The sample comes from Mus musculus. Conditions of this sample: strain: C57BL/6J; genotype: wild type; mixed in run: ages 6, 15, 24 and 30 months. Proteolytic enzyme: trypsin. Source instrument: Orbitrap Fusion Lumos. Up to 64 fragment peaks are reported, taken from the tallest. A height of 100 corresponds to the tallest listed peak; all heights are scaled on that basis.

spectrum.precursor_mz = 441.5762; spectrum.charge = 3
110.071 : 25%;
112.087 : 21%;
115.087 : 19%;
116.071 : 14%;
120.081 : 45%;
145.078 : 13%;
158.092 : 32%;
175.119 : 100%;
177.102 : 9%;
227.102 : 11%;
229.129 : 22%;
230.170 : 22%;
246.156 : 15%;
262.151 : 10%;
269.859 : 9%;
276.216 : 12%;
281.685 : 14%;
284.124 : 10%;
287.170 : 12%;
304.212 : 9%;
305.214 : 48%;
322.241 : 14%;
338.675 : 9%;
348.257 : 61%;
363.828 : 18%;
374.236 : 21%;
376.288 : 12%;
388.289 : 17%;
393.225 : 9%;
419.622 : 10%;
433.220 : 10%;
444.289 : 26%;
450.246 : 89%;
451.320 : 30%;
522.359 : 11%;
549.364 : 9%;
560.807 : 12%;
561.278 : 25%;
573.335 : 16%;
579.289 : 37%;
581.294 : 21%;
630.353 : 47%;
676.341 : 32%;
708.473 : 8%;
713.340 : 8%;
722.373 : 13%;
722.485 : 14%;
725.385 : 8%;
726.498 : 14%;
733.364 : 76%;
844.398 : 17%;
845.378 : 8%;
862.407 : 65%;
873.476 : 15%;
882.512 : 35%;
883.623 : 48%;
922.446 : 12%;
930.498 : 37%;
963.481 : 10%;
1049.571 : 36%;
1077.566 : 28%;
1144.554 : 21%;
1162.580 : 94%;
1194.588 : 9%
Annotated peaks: 175.119 y1; 246.156 y2; 393.225 y3; 450.246 y4; 579.289 y5; 676.341 y6; 338.675 y6 2+; 733.364 y7; 862.407 y8; 873.476 b5; 930.498 b6; 1077.566 b7; 158.092 y1-NH3; 229.129 y2-NH3; 433.220 y4-NH3; 561.278 y5-H2O; 844.398 y8-H2O; 845.378 y8-NH3; 573.335 b2-NH3; 287.170 b2-NH3 2+; 630.353 b3-NH3; 1049.571 a7; 227.102 internal PE; 284.124 internal EGP; 112.087 immonium R-NH3; 120.081 immonium F; 305.214 cleaved tag
ID: [TMTpro]-REGPEGFAR
Est. probability: 0.99
Calculated monoisotopic mass: 1321.7063 Da; Error: +0.3 ppm; Bond coverage: 8 of 8